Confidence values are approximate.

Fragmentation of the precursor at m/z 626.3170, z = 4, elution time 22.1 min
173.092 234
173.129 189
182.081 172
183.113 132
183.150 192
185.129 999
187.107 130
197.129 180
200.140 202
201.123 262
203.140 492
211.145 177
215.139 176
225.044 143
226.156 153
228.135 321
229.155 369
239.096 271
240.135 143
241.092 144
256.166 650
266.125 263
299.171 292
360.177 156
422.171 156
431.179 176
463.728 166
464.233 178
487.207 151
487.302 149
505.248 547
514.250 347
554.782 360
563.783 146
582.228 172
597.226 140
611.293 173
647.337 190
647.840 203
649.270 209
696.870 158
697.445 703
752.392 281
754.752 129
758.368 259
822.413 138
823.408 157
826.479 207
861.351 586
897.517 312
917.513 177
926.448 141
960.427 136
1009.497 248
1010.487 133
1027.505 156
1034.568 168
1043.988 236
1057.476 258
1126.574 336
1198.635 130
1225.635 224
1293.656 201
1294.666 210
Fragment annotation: y2+ 203.14; b5+ 611.29; b6+ 758.37; b8+ 926.45; b8++ 463.73; b9+ 1027.51; b9++ 514.25; b10+ 1126.57; b10++ 563.78; b11+ 1225.64; b9-H2O+ 1009.50; b9-NH3+ 1010.49; b9-H2O++ 505.25; b10-H2O++ 554.78; int. PDHH 487.21; b8++ M+1 464.23
Sequence: TTHRDFPATVVPDHHSTADITAL 90%
Monoisotopic mass: 2501.2299 Da
Precursor error: +3.6 ppm
Organism: Nitrospira moscoviensis
Order taken from the database: T1-D5, P7-A8, P12-T21, A22-L23
Looks chimeric with: ALAVQVSGDHAEPIQRAL, 3+, precursor 625.68. Ions: b2+ 185.13; b3+ 256.17; y4+ 487.30; y7+ 826.48; y8+ 897.52; y12+ 1293.66

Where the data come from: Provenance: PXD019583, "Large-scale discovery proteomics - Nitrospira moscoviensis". The specimen is from Nitrospira moscoviensis. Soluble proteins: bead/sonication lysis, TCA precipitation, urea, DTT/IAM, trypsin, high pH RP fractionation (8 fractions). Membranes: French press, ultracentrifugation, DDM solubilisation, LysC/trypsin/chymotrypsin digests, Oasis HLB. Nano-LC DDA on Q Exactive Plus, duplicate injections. Sample details: strain: M-1; genome: NZ_CP011801.1; material: cells; medium: NOB mineral salts medium with nitrite; setting: membrane bioreactor, steady state; extract: membrane protein fraction (DDM solubilised). The peptides result from digestion with chymotrypsin.